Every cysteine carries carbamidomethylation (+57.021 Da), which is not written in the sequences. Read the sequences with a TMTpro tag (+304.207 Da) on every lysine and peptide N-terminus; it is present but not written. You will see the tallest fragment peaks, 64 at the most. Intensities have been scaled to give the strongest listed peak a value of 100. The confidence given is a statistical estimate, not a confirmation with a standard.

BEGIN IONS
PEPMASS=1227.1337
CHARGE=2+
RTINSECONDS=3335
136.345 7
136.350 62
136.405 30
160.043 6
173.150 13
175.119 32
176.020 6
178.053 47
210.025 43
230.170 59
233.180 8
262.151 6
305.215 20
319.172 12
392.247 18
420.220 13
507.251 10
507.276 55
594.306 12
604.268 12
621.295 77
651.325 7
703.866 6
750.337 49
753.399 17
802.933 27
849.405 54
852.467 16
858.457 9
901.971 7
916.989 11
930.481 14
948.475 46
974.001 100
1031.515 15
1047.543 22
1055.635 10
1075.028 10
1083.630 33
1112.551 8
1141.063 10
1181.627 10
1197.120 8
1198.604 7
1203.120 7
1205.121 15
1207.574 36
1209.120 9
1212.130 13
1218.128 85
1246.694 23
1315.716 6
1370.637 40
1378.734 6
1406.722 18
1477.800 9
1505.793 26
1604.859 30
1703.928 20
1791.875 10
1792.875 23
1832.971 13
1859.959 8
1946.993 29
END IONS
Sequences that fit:
  SDSGKYCVVVENSTGSR (very strong)
Modified residues: only the fixed ones; Theoretical neutral mass: 2452.2513 Da; Mass error: +0.6 ppm; Cleavages seen: 16 of 16; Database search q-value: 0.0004; Protein match: Titin (Ttn, A2ASS6); Location: 18673-18689; Taxon: Mus musculus; Residues the ladder does not order: none
Annotated peaks: y1 at 175.12; y2 at 262.15; whole tag at 305.22; y3 at 319.17; b1 at 392.25; y4 at 420.22; y5 at 507.25; b2 at 507.28; b3 at 594.31; y6-17 at 604.27; y6 at 621.30; b4 at 651.33; y7 at 750.34; b8^2 at 753.40; b9^2 at 802.93; y8 at 849.41; b10^2 at 852.47; y13^2 at 901.97; b11^2 at 916.99; y14^2 at 930.48; y9 at 948.48; y16^2 at 1031.52; y10 at 1047.54; a5 at 1055.64; b5 at 1083.63; y11 at 1207.57; precursor-18^2 at 1218.13; b6 at 1246.69; y12 at 1370.64; a7 at 1378.73; b7 at 1406.72; a8 at 1477.80; b8 at 1505.79; b9 at 1604.86; b10 at 1703.93; b11 at 1832.97; y14 at 1859.96

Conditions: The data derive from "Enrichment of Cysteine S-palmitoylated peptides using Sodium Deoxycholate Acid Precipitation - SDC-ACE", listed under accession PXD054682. Species in the dataset: Acyrthosiphon pisum and Mus musculus. Sample details: material: tissue membrane protein fraction (pooled TMT mix of six tissues); tmt channels: kidney, heart, brain, liver, brown adipose tissue, white adipose tissue (2 replicates each), tissue mixture; extract: SDC-ACE enriched de-palmitoylated peptides; method: TMTpro labelling, high pH RP fractionation, Orbitrap Exploris 480, HCD; fraction: high pH fraction 04. Protease: trypsin. Peptides were fragmented with HCD.